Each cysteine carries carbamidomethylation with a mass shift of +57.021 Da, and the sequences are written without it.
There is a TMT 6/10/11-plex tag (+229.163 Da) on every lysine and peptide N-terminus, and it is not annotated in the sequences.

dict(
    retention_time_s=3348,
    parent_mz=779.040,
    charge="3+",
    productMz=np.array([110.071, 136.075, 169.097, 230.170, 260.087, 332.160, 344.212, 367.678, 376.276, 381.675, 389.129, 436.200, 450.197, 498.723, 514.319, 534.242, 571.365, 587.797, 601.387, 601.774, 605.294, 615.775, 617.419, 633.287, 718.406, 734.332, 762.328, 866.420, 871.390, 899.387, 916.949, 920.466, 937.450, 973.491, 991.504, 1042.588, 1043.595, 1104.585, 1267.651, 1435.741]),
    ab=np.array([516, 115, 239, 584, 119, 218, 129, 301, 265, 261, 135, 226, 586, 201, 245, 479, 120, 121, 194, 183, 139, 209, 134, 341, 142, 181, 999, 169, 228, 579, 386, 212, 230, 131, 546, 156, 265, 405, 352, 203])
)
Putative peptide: CNEEHPAYLASDEITTVR selected as M+1, probability 90%
Intensity explained: 68% | Backbone bonds with an ion: 9 of 17 | Protein match: Dynamin-like GTPase OPA1, mitochondrial (OPA1, A0ABI7ZJL2) | Residues: 856-873
Peak annotations: 762.33 is b4+; 450.20 is b5++; 230.17 is intact tag; 899.39 is b5+; 991.50 is y9+; 110.07 is Imm-H; 534.24 is b7++; 1104.59 is y10+; 1267.65 is y11+; 633.29 is b3+; 169.10 is internal PA; 871.39 is a5+; 332.16 is internal PAY; 920.47 is y8+; 615.78 is b8++; 1435.74 is y13+; 498.72 is b6++; 734.33 is a4+; 718.41 is y6+; 605.29 is a3+; 973.49 is y9-H2O+; 136.08 is Imm-Y

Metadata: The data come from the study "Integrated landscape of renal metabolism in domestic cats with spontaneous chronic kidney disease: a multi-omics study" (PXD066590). Species of origin: Felis catus. The sample: material: kidney cortex. Protease for the digest: trypsin. The mass spectrometer was Orbitrap Fusion Lumos.